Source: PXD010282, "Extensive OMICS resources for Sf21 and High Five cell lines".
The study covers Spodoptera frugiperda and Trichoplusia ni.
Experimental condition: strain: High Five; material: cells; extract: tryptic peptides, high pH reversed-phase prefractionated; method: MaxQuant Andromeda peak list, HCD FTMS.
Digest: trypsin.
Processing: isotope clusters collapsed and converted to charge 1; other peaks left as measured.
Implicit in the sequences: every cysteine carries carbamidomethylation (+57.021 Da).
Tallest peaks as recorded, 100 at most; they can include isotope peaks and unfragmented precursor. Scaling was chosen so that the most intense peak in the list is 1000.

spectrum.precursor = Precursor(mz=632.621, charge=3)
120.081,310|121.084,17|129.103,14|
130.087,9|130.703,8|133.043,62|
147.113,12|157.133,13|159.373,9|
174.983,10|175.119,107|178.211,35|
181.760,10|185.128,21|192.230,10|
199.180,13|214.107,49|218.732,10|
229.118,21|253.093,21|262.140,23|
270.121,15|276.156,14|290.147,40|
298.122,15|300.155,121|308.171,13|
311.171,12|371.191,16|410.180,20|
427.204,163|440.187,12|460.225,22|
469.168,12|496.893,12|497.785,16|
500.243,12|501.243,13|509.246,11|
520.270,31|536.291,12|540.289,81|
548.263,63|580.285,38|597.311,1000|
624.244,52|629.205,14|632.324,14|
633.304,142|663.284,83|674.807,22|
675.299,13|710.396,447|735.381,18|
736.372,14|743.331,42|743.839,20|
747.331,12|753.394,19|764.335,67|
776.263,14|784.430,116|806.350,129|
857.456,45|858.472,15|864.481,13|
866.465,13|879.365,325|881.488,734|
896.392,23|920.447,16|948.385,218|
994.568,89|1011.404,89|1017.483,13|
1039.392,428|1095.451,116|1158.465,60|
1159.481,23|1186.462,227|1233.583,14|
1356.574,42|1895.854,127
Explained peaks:
175.119  y1+ +R
290.147  y2+ +D
427.204  y3+ +H
214.107  y3++
540.289  y4+ +L
597.311  y5+ +G
710.396  y6+ +L
857.456  y7+ +F
1017.483  y8+ +C
509.246  y8++
1233.583  y10+ +TD
674.807  y11++ +D
743.331  y12++ +H
298.122  b2+ +[Gln->pyro-Glu]-QW
548.263  b4+ +IH
663.284  b5+ +D
764.335  b6+ +T
879.365  b7+ +D
440.187  b7++
1039.392  b8+ +C
1186.462  b9+ +F
1356.574  b11+ +LG
410.180  y3-NH3+
262.140  y4-NH3++
580.285  y5-NH3+
500.243  y8-H2O++
270.121  a2+
520.270  a4+
1011.404  a8+
1158.465  a9+
1895.854  parent+
253.093  internal-HD
308.171  internal-GLH
469.168  internal-HDTD
120.081  immonium F
133.043  immonium C(cam)
121.084  immonium F M+1
743.839  y12++ M+1
Sequences that fit:
1. [Gln->pyro-Glu]-QWIHDTDCFLGLHDR | 99%
PTMs: cyclisation to pyroglutamate on the N-terminus; Elemental formula: C84H118N24O25S; Monoisotopic mass: 1894.8421 Da; Matched intensity: 65%; Bond coverage: 13 of 14; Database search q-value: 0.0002; Source protein: Importin-7 isoform X1 (LOC113508374, A0A7E5X1V3); Taxon: Trichoplusia ni